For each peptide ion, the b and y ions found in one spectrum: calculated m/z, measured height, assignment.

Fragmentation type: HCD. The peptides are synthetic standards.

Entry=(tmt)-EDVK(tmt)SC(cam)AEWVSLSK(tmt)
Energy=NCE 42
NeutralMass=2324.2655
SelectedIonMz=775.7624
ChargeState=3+
M/Z          rel. int. %  Annotation
======================================
359.213      27           b1
376.276      55           y1
463.308      67           y2
465.787      14           b4(2+)
474.240      100          b2
509.303      10           b5(2+)
573.308      22           b3
574.829      3            y8(2+)
576.392      23           y3
589.318      30           b6(2+)
624.837      24           b7(2+)
663.424      66           y4
689.358      84           b8(2+)
762.492      22           y5
782.398      17           b9(2+)
831.932      5            b10(2+)
875.448      3            b11(2+)
930.566      5            b4
948.572      9            y6
1077.614     4            y7
1248.666     2            b7
1377.708     5            b8
1395.714     2            y10
END

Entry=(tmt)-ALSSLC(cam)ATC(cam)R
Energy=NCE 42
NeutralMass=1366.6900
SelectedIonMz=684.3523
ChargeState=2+
M/Z          rel. int. %  Annotation
======================================
175.119      100          y1
301.207      96           b1
335.150      17           y2
414.291      39           b2
436.197      7            y3
501.323      36           b3
507.234      19           y4
588.355      84           b4
667.265      10           y5
701.440      46           b5
780.349      8            y6
861.470      25           b6
867.381      9            y7
932.507      10           b7
954.413      15           y8
1067.497     15           y9
1193.586     12           b9
END

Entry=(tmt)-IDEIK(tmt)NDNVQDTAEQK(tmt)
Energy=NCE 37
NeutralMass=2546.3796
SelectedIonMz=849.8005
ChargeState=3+
M/Z          rel. int. %  Annotation
======================================
343.254      22           b1
376.276      47           y1
458.281      58           b2
504.334      44           y2
529.337      12           b5(2+)
586.358      11           b6(2+)
587.324      44           b3
633.377      27           y3
643.871      100          b7(2+)
700.408      24           b4
700.893      59           b8(2+)
704.414      24           y4
750.427      18           b9(2+)
805.462      45           y5
814.456      15           b10(2+)
871.970      35           b11(2+)
920.489      23           y6
922.494      7            b12(2+)
924.497      5            y12(2+)
958.012      5            b13(2+)
981.039      4            y13(2+)
1022.534     6            b14(2+)
1045.560     5            y14(2+)
1048.547     16           y7
1057.666     4            b5
1086.563     3            b15(2+)
1103.074     5            y15(2+)
1147.616     6            y8
1171.709     2            b6
1261.659     13           y9
1286.736     6            b7
1376.686     3            y10
1400.779     5            b8
1490.728     4            y11
1499.847     2            b9
1742.932     2            b11
END

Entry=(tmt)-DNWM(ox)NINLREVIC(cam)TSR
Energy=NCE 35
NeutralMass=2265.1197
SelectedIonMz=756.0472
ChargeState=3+
M/Z          rel. int. %  Annotation
======================================
175.119      12           y1
262.151      2            y2
345.197      10           b1
363.199      2            y3
459.240      5            b2
510.766      1            y8(2+)
523.229      3            y4
567.308      2            y9(2+)
624.330      1            y10(2+)
636.313      4            y5
645.319      7            b3
680.872      1            y11(2+)
701.859      1            b9(2+)
735.382      100          y6
737.893      3            y12(2+)
766.380      2            b10(2+)
792.355      1            b4
815.914      2            b11(2+)
864.424      6            y7
872.456      4            b12(2+)
961.472      2            y15(2+)
1019.482     1            b6
END

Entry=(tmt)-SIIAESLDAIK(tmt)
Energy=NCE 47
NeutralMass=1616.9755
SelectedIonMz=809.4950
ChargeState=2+
M/Z          rel. int. %  Annotation
======================================
317.202      100          b1
376.276      43           y1
430.286      69           b2
489.360      12           y2
543.370      39           b3
560.397      22           y3
614.407      20           b4
675.424      4            y4
743.450      16           b5
788.508      2            y5
830.482      7            b6
875.540      3            y6
1004.583     1            y7
1058.593     9            b8
1075.620     1            y8
1129.630     1            b9
END

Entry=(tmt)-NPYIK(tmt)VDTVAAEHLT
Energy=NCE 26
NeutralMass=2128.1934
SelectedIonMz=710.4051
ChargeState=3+
M/Z          rel. int. %  Annotation
======================================
233.150      9            y2
344.213      9            b1
370.208      19           y3
499.251      5            y4
537.839      5            b5(2+)
570.288      2            y5
587.373      5            b6(2+)
641.325      2            y6
644.887      30           b7(2+)
695.411      9            b8(2+)
744.945      16           b9(2+)
780.464      16           b10(2+)
815.982      21           b11(2+)
841.441      5            y8
880.503      100          b12(2+)
893.501      5            y14(2+)
949.033      14           b13(2+)
END

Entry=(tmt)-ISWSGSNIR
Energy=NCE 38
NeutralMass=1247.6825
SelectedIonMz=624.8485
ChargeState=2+
M/Z          rel. int. %  Annotation
======================================
175.119      100          y1
288.203      17           y2
343.254      72           b1
430.286      44           b2
546.299      11           y5
616.366      39           b3
633.331      28           y6
703.398      22           b4
760.419      22           b5
819.411      28           y7
847.451      28           b6
906.443      89           y8
961.494      56           b7
1074.578     17           b8
END

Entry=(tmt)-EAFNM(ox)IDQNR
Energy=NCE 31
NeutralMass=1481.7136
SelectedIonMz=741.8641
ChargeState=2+
M/Z          rel. int. %  Annotation
======================================
175.119      20           y1
289.162      3            y2
359.213      30           b1
417.220      100          y3
430.250      23           b2
532.247      7            y4
577.318      23           b3
645.331      10           y5
691.361      33           b4
838.397      13           b5
951.481      7            b6
1053.478     3            y8
1066.508     20           b7
1124.515     7            y9
1308.609     3            b9
END

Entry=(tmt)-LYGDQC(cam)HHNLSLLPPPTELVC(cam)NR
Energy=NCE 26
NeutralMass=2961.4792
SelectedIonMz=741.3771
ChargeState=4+
M/Z          rel. int. %  Annotation
======================================
494.748      3            y8(2+)
518.916      6            b11(3+)
543.274      19           y9(2+)
548.261      3            y4
556.610      6            b12(3+)
591.800      100          y10(2+)
594.305      6            b13(3+)
626.656      6            b14(3+)
734.354      10           b10(2+)
777.870      10           b11(2+)
834.412      32           b12(2+)
890.954      74           b13(2+)
988.488      13           y8
1085.541     13           y9
1182.594     10           y10
END